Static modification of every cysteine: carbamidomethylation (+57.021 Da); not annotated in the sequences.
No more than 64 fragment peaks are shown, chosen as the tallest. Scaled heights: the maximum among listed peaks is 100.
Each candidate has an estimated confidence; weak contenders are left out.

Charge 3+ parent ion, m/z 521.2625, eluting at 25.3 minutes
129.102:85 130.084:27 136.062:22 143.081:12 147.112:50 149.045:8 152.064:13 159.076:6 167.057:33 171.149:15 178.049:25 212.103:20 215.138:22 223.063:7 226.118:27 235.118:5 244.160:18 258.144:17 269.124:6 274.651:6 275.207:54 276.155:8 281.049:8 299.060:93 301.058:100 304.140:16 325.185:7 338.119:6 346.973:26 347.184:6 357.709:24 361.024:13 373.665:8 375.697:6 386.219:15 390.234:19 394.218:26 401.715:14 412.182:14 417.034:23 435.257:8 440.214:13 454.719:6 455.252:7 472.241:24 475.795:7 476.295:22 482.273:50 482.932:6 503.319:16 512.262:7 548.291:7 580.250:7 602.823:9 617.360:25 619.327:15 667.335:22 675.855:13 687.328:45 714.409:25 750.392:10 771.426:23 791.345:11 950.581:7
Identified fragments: 147.11 = y1+ | 275.21 = y2+ | 390.23 = y3+ | 503.32 = y4+ | 617.36 = y5+ | 714.41 = y6+ | 357.71 = y6++ | 771.43 = y7+ | 386.22 = y7++ | 580.25 = b4+ | 791.35 = b6+ | 129.10 = y1-H2O+ | 130.08 = y1-NH3+ | 675.86 = y12-H3PO4++ | 482.27 = b4-H3PO4+ | 347.18 = b6-H3PO4++ | 750.39 = b7-H3PO4+ | 375.70 = b7-H3PO4++ | 215.14 = a2+ | 269.12 = PNG internal | 325.19 = PNI internal | 440.21 = PNID internal
First choice: LERT[+79.9663]PNGPNIDKK
Confidence: 99%
Modified residues: phosphorylation on T4
Formula: C63H109N20O24P
Bond coverage: 8 of 12
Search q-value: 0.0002
From protein: Heat shock protein 105 kDa (HSPH1, Q92598)
Protein's organism: Homo sapiens
Observed mass: 1560.766 Da
Residues the ladder does not order: L1-T4, P5-N6

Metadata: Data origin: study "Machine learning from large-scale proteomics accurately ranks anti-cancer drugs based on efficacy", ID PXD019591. Species sampled: Homo sapiens. Experimental condition: material: cancer cell line. Peptides were generated by digestion with trypsin. Acquisition was done on Q Exactive Plus.